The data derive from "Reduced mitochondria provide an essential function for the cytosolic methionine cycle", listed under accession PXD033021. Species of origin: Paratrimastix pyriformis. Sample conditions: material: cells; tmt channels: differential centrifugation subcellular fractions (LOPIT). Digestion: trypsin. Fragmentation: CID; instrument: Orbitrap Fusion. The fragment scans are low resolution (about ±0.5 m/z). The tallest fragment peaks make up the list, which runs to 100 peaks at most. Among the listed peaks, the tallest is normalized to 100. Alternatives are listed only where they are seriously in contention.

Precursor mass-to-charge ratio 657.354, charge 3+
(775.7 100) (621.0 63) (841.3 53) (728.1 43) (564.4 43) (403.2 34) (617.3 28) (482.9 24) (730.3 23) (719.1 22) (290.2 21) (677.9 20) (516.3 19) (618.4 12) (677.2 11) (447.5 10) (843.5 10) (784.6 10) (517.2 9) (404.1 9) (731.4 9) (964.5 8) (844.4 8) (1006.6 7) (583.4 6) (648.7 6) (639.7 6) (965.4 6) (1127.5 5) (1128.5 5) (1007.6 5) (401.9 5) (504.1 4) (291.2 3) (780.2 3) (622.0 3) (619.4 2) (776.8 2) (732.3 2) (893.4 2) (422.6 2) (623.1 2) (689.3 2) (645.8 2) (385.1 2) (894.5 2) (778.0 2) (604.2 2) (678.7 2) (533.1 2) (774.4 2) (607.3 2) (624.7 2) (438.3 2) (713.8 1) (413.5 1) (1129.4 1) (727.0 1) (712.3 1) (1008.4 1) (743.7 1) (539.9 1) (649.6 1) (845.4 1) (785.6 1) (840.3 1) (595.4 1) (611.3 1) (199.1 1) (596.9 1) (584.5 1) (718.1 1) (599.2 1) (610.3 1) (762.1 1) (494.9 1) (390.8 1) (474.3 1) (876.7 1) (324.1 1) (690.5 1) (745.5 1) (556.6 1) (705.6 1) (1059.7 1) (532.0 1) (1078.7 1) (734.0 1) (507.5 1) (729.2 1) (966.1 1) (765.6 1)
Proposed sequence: [+229.1629]-SSESC[+57.0215]LAYILTLLDR
Probability: 0.99
Modifications: a TMT 6/10/11-plex tag on the N-terminus and carbamidomethylation on C5
Formula: C83[13C]4H145N20[15N]O28S
Intensity explained: 78%
Bonds covered: 9 of 14
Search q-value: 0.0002
Taxon: Paratrimastix pyriformis
Neutral mass: 1969.040 Da
Order not shown by the fragments: S1-C5, D14-R15
Fragment ions:
ion	m/z
b12-H2O++	775.7
b9++	621.0
b13++	841.3
b11++	728.1
b8++	564.4
y3	403.2
y5	617.3
b7++	482.9
y6	730.3
b11-H2O++ or y12++	719.1
y2	290.2
y4	516.3
y5 isotope	618.4
b10++	677.2
b6++	447.5
y7	843.5
b12++	784.6
y6 isotope	731.4
b7	964.5
y8	1006.6
b7 isotope	965.4
b8	1127.5
y8 isotope	1007.6
b5	780.2
b6	893.4